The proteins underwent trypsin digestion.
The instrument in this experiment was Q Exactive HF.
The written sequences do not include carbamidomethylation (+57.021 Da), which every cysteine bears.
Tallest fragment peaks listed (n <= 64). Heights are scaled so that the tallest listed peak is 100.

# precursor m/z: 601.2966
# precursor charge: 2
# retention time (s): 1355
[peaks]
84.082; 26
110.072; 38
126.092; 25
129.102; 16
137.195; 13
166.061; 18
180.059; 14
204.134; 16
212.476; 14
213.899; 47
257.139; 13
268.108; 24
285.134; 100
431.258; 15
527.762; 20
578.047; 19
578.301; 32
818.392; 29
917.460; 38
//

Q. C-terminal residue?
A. That is lysine (K).

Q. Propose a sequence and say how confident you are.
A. FHVEEEGK(+42.01)GK
Assignment confidence: 99%

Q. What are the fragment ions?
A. imm K-NH3 at 84.082; imm H at 110.072; imm K(ac)-NH3 at 126.092; y1-H2O+ at 129.102; y2+ at 204.134; a2+ at 257.139; b2+ at 285.134; y4+ at 431.258; y9++ at 527.762; y7+ at 818.392; y8+ at 917.460

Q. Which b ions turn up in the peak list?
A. b2.

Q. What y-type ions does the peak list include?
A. y2, y4, y7, y8 and y9.